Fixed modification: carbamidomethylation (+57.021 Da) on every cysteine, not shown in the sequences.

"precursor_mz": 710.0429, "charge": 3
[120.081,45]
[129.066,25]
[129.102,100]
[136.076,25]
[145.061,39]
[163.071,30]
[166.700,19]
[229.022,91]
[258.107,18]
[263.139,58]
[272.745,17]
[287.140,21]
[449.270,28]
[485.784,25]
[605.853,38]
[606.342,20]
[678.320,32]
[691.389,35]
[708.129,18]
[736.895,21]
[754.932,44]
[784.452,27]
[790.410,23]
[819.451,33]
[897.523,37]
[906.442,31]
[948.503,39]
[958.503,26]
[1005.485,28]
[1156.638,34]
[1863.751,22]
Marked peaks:
mz,ion
163.071,y_2 +GS
784.452,b_7
897.523,b_8 +L
449.270,b_8++
605.853,b_11++ +LEA
754.932,b_14++ +LGQ
819.451,b_15++ +E
145.061,y_2-H2O
258.107,internal EAG
Candidate: KRTPMGLLLEALGQEQEAGS (high)
Molecular formula: C90H154N26O31S; Matched intensity: 28%; Backbone bonds with an ion: 6 of 19; Taxon: Homo sapiens

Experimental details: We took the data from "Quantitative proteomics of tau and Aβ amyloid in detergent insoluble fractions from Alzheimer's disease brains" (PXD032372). Organism: Homo sapiens. Conditions of this sample: material: frontal cortex; clinical group: Alzheimer's disease. enzyme=Lys-N. The measurements used Orbitrap Eclipse as the mass spectrometer and HCD for fragmentation.